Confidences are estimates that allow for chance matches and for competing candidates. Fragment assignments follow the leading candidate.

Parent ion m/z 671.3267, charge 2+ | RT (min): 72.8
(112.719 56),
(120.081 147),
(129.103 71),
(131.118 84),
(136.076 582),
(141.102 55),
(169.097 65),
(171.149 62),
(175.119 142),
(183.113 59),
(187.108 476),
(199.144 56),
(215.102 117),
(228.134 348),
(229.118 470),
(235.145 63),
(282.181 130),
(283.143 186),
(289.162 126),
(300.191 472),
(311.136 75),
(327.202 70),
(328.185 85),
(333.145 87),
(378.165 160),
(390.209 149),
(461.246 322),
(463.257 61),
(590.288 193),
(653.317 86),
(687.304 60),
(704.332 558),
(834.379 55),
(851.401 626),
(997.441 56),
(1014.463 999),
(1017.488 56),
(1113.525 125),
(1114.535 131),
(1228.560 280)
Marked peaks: {"175.119": "y_1 +R", "289.162": "y_3 +GG", "390.209": "y_4 +T", "461.246": "y_5 +A", "590.288": "y_6 +E", "704.332": "y_7 +N", "851.401": "y_8 +F", "1014.463": "y_9 +Y", "1113.525": "y_10 +V", "1228.560": "y_11 +N[Deamidated]", "229.118": "b_2 +IN[Deamidated]", "328.185": "b_3 +V", "687.304": "y_7-NH3", "834.379": "y_8-NH3", "997.441": "y_9-NH3", "300.191": "a_3", "187.108": "int(N[Deamidated]V-CO)", "215.102": "int(N[Deamidated]V)", "378.165": "int(N[Deamidated]VY)", "120.081": "imm. F", "136.076": "imm. Y", "1114.535": "y_10+i"}
Match: IN[Deamidated]VYFNEATGGR (confidence 0.99)
Theoretical neutral mass: 1340.6361 Da
Error: +2.1 ppm
Intensity explained: 79%
Backbone bonds with an ion: 10 of 11
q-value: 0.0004
From protein: Tubulin beta-1/beta-2 chain (TUBB1, P04690)
Protein positions: 47-58
Residues the ladder does not order: none

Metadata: The sample was taken from Chlamydomonas reinhardtii. Sample conditions: strain: 21gr (CC-1690, mt+); genotype: wild type; material: cilia. Enzyme: trypsin. Tandem mass spectra were obtained on Q Exactive HF by means of HCD fragmentation.